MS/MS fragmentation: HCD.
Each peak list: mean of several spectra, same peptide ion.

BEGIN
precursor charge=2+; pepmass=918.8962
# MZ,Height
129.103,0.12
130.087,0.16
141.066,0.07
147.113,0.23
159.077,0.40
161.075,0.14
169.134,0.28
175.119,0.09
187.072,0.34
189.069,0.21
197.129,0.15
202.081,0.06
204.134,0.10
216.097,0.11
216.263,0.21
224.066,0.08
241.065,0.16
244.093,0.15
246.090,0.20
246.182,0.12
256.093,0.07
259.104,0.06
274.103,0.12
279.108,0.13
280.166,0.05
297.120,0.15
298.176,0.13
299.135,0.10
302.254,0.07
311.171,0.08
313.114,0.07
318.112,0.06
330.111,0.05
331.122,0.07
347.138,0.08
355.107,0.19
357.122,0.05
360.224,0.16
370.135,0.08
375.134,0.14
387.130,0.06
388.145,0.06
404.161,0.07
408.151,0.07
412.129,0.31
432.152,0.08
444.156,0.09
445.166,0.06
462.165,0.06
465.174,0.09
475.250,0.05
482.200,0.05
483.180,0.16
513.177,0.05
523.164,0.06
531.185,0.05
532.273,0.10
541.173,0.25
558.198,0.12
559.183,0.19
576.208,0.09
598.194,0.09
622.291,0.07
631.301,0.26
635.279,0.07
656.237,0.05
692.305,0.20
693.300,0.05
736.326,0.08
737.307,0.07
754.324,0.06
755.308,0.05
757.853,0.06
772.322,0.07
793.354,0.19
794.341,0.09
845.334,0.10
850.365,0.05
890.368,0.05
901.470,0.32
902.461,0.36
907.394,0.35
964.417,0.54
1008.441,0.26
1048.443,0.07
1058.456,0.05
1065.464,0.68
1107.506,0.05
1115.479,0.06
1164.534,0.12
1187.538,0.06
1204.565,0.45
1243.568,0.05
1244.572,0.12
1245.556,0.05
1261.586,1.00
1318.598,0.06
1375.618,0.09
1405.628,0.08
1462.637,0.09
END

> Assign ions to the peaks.
y(11) 1261.586, y(9) 1065.464, y(8) 964.417, int. TG 159.077, y(7) 907.394, int. GE 187.072, int. PV-28 169.134, y(11)^2 631.301, y(1) 147.113, b(2) 189.069, b(3) 246.090, y(5) 692.305, y(6) 793.354, b(6)-17 559.183, y(3) 360.224, y(1)-17 130.087, int. PV 197.129, b(4) 375.134, a(2) 161.075, int. PVT 298.176, y(1)-18 129.103, int. GES 274.103, y(2) 246.182, y(10) 1164.534, b(6)-18 558.198, int. NT 216.097, y(4) 532.273, int. SNP 299.135, y(12) 1375.618, b(5)-18 444.156, b(6) 576.208, a(4) 347.138, int. NPV 311.171, int. TG-18 141.066, int. ESN 331.122, b(8) 772.322, y(9)-17 1048.443, int. ESN-18 313.114, int. GES-18 256.093, y(11)-18^2 622.291, int. SN 202.081, b(5) 462.165, int. GESN 388.145, b(8)-18 754.324, int. MGE 318.112, b(5)-18+i 445.166, y(5)+i 693.300, b(4)-18 357.122, b(8)-17 755.308, b(7)-17 656.237, int. PVT-18 280.166, y(11)-18 1243.568

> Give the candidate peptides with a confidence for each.
* GMGESNPVTGNTC[Carbamidomethyl]D[Carbamidomethyl]NVK, confident

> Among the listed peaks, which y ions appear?
y1, y2, y3, y4, y5, y6, y7, y8, y9, y10, y11 and y12.

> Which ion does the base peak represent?
m/z 1261.586 is y(11): the last 11 residues (PVTGNTCDNVK), charge 1+.

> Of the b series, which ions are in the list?
b2, b3, b4, b5, b6 and b8.

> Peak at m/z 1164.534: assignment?
m/z 1164.534 corresponds to y(10), i.e. the last 10 residues (VTGNTCDNVK), charge 1+.